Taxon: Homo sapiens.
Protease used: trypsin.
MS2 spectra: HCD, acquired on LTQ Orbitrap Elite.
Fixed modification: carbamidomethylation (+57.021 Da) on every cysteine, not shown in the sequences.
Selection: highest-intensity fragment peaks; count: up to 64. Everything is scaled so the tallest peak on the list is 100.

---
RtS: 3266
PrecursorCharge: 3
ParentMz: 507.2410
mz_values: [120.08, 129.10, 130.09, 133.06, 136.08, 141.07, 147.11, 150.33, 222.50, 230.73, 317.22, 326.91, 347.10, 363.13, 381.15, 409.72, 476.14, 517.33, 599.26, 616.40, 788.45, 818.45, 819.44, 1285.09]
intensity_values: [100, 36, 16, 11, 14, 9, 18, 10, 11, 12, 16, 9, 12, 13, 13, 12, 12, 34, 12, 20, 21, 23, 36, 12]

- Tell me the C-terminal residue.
  K, lysine.

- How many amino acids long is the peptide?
  Length: 15 residues.

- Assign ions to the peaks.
  129.10 [y1-H2O] | 130.09 [y1-NH3] | 147.11 [y1] | 317.22 [y3] | 347.10 [b3] | 476.14 [b4] | 517.33 [y5] | 616.40 [y6] | 788.45 [y8]

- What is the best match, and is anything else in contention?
  DCAEAGQGDVSIGIK, probability 99%

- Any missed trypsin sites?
  It has none.

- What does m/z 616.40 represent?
  mz=616.40; ion=y6; description=the last 6 residues (VSIGIK), charge 1+